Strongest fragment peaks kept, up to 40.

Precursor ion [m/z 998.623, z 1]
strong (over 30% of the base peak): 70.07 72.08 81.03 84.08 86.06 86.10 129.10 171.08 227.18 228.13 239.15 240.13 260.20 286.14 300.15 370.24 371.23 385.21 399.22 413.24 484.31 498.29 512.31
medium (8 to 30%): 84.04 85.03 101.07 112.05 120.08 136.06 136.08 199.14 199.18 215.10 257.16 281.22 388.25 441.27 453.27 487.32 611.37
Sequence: ILADVVQKL
Reliability: 0.75
Competing matches: ADVVLLQKL [0.25]
Measured neutral mass: 997.616 Da
Matched peaks (first sequence): immonium V 72.08, immonium Q-NH3 84.04, immonium K-NH3 84.08, immonium L/I 86.10, immonium Q 101.07, a2 199.18, b2 227.18, y2 260.20, ADV internal 286.14, LAD internal 300.15, y3-H2O 370.24, ADVV internal 385.21, y3 388.25, LADV internal 399.22, b4 413.24, a5 484.31, y4 487.32, b5 512.31, b6 611.37

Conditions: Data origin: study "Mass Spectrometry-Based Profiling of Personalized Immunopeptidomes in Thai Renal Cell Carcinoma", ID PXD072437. Species of origin: Homo sapiens. Sample details: material: kidney tumour tissue; clinical group: renal cell carcinoma; extract: HLA class I immunopeptides (W6/32 immunoprecipitation); fraction: 5. Prep note: protease digestion skipped. Measurements were performed with Q Exactive HF as the instrument.